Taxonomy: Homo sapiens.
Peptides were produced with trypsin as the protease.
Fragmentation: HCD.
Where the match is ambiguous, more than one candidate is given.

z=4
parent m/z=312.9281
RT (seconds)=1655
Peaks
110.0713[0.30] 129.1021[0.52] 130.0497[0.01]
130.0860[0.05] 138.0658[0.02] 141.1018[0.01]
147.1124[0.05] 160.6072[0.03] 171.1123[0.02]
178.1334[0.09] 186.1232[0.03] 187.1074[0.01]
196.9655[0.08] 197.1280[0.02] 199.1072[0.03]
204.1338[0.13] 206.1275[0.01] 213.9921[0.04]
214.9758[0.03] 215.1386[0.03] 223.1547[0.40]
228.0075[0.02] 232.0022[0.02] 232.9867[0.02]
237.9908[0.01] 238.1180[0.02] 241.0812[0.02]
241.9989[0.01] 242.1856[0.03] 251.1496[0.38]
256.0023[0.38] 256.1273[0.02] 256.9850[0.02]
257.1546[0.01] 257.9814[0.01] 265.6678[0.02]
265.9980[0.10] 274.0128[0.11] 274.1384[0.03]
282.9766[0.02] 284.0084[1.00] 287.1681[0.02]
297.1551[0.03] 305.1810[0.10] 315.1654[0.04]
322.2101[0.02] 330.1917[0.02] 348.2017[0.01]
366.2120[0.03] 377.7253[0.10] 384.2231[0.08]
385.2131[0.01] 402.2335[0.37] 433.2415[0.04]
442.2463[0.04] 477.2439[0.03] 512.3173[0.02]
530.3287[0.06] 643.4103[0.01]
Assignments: 147.11 is y1, 204.13 is y2, 305.18 is y3, 402.23 is y4, 530.33 is y5, 265.67 is y5++, 643.41 is y6, 322.21 is y6++, 251.15 is b2, 348.20 is b3, 477.24 is b4, 129.10 is y1-H2O, 130.09 is y1-NH3, 186.12 is y2-H2O, 187.11 is y2-NH3, 287.17 is y3-H2O, 384.22 is y4-H2O, 512.32 is y5-H2O, 257.15 is y5-NH3++, 377.73 is y7-H2O++, 442.25 is y8-H2O++, 330.19 is b3-H2O, 223.15 is a2, 171.11 is internal-PT-CO, 199.11 is internal-PT, 238.12 is internal-PTG-H2O, 242.19 is internal-LK, 256.13 is internal-PTG, 110.07 is imm H
Proposed sequence: HIPEELKPTGK (0.99)
Mods: none | Elemental formula: C56H93N15O17 | Matched intensity: 56% | Protein's organism: Homo sapiens | Precursor neutral mass: 1247.683 Da